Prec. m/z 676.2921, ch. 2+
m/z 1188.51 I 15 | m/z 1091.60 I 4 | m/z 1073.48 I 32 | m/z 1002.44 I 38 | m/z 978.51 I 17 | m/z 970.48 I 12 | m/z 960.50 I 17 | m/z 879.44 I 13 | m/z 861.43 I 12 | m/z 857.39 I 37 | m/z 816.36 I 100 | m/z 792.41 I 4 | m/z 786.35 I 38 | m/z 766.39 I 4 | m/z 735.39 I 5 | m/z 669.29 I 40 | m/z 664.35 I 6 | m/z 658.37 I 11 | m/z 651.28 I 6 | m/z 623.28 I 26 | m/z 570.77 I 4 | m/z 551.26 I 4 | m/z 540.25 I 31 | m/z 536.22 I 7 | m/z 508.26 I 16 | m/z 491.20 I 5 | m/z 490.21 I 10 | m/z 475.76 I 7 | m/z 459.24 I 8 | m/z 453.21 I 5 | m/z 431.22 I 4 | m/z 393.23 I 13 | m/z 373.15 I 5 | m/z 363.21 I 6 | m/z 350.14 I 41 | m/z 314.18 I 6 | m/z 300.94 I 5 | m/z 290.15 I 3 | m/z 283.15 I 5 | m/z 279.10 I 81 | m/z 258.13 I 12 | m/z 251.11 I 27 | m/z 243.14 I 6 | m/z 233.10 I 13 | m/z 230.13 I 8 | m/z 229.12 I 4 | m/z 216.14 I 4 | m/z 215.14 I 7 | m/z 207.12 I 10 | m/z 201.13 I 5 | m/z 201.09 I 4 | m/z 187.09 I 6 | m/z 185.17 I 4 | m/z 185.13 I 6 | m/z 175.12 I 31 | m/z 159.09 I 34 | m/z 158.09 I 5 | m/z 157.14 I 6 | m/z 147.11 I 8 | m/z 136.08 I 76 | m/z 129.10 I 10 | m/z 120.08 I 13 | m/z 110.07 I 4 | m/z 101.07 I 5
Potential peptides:
* YDAWFESYDR (confidence 99%)
Chemical formula: C63H78N14O20; Error: +13.3 ppm; Intensity explained: 60%; Bond coverage: 9 of 9; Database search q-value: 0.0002; Observed mass: 1350.570 Da; Order not shown by the fragments: none
Annotation: y6 816.36, b2 279.10, imm(Y) 136.08, b3 350.14, y5 669.29, y7 1002.44, imm(W) 159.09, y8 1073.48, y4 540.25, y1 175.12, a2 251.11, y9 1188.51, imm(F) 120.08, internal-AW 258.13, internal-AW-28 230.13, b4 536.22, y5-18 651.28, y1-17 158.09, internal-DAW 373.15, y3 453.21, y2 290.15

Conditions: Sample details: material: bacterial cells; medium: meat simulation medium; time: exponential growth phase. Digest: trypsin. Instrument: Q Exactive HF-X (fragmentation by HCD).